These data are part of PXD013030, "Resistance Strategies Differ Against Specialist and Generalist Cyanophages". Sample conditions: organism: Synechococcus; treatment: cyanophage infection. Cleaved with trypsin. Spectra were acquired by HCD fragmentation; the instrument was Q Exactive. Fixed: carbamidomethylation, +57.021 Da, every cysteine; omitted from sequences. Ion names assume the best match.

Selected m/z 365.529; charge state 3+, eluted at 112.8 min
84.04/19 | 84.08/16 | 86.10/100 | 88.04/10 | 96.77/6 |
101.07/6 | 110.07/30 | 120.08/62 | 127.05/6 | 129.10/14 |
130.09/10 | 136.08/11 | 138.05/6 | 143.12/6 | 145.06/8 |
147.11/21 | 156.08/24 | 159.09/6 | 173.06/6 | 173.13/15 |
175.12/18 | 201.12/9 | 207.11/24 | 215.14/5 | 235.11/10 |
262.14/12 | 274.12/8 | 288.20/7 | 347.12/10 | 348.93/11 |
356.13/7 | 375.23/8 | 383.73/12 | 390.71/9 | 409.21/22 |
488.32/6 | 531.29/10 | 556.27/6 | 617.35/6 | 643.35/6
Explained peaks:
Q-NH3 immonium 84.04
L/I immonium 86.10
Q immonium 101.07
H immonium 110.07
F immonium 120.08
y1 156.08
y6++ 390.71
y5 643.35
Ranking: {"TNVHFLQVH": "tentative"}